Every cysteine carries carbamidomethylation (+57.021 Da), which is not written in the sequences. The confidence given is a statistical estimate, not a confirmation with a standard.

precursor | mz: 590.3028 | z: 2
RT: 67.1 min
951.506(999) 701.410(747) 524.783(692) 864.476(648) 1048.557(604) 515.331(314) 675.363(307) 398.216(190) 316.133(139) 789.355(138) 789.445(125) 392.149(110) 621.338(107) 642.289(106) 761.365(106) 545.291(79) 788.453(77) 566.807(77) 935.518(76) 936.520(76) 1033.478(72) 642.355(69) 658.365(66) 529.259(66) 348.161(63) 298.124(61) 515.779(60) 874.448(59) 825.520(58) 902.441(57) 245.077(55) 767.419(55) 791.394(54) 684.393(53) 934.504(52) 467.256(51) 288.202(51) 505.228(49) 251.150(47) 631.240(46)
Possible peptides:
  DEFIHFLMK [secure]
Mods: none | Elemental formula: C56H82N12O14S | Error: +9.9 ppm | Intensity explained: 19% | Precursor neutral mass: 1178.591 Da | Order not fixed by the main ion series: D1-E2
Annotated peaks:
675.363 y5
788.453 y6
935.518 y7
245.077 b2
392.149 b3
505.228 b4
642.289 b5
789.355 b6
902.441 b7
1033.478 b8
761.365 a6
874.448 a7
936.520 y7 13C
Apparently also in the isolation window: MPSYWNLLR [z=2] - y2 288.202, b3 316.133, y4 515.331, y5 701.410, y6 864.476, y7 951.506, y8 1048.557

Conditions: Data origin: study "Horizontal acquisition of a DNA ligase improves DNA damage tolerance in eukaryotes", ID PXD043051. Source organism: Adineta vaga. Experimental condition: material: whole animal soluble protein extract. Proteolysis: trypsin. The peptides were measured on timsTOF Pro.